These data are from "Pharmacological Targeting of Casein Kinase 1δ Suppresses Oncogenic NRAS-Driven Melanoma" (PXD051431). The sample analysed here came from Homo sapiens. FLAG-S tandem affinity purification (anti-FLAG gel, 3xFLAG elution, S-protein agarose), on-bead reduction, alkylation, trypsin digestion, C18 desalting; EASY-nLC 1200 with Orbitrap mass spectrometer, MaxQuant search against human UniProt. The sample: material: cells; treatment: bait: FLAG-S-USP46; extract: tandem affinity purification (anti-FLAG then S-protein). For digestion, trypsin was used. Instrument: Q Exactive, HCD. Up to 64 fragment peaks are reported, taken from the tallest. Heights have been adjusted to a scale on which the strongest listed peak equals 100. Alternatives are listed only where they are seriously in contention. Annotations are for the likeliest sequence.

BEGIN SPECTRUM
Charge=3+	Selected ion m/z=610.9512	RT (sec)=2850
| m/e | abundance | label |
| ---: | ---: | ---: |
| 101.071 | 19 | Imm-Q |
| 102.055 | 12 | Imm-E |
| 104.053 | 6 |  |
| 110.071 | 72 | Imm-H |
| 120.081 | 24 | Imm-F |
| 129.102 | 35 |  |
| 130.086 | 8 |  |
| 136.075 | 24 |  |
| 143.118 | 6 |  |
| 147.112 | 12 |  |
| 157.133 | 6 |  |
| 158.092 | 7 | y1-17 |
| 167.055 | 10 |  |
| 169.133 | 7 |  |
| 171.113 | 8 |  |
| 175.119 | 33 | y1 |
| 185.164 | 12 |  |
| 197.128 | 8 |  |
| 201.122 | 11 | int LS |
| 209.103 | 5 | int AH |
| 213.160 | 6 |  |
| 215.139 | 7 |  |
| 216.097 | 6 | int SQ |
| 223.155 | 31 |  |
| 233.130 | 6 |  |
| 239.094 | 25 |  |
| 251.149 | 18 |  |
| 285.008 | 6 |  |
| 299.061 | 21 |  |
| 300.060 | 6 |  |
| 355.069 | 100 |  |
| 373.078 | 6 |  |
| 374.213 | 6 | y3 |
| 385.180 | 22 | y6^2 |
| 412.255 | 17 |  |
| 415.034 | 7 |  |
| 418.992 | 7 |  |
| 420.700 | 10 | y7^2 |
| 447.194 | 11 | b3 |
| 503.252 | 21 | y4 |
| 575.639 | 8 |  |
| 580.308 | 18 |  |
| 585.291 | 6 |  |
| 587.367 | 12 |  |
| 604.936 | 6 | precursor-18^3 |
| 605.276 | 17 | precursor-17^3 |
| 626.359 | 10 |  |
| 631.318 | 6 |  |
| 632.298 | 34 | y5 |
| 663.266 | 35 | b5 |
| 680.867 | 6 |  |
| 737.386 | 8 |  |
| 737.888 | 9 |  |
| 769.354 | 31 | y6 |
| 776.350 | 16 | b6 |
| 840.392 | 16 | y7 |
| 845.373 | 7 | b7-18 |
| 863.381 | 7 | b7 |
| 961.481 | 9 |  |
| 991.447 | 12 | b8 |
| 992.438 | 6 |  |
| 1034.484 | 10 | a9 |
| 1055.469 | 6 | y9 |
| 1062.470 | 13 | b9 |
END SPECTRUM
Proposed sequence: (fo)-RFDSELSQAHEEAQR (moderate, 70%)
Observed mass: 1829.832 Da